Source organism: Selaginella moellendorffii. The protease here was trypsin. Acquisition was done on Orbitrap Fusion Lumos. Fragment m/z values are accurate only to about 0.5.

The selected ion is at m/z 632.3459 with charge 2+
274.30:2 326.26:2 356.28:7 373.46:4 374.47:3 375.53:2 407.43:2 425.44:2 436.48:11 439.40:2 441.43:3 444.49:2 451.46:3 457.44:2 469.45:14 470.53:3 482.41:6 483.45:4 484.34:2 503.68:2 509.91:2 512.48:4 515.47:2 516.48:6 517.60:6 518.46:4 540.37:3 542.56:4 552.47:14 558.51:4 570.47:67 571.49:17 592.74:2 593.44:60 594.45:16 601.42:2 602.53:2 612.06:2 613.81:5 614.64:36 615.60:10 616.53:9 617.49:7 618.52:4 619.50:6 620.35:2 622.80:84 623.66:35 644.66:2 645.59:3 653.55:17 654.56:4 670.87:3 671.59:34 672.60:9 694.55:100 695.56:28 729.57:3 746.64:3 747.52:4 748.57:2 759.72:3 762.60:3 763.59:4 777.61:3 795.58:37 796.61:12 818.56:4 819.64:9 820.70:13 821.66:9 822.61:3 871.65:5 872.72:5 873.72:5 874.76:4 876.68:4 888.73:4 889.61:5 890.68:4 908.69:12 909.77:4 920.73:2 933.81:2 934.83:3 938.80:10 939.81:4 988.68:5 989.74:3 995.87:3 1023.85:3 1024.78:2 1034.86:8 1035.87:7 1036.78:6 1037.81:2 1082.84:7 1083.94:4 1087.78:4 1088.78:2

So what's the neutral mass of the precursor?
In daltons, 1262.677, from (m/z − 1.00728) × 2.

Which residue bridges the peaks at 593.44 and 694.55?
Observed 101.11, residue mass 101.05, matched to threonine (T).

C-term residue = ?
Residue: tyrosine (Y).

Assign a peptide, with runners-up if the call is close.
ELLITTPGLGSY - 0.99

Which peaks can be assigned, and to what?
y3 326.26 | y4 439.40 | b4-H2O 451.46 | b4 469.45 | b4 13C 470.53 | a5 542.56 | b5-H2O 552.47 | b5 570.47 | b5 13C 571.49 | y6 593.44 | y6 13C 594.45 | b6-H2O 653.55 | b6-H2O 13C 654.56 | b6 671.59 | b6 13C 672.60 | y7 694.55 | y7 13C 695.56 | y8-H2O 777.61 | y8 795.58 | y8 13C 796.61 | y9 908.69 | y9 13C 909.77 | b9-H2O 920.73 | b9 938.80 | b9 13C 939.81 | b11 1082.84 | b11 13C 1083.94

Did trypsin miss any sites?
Missed sites: 0.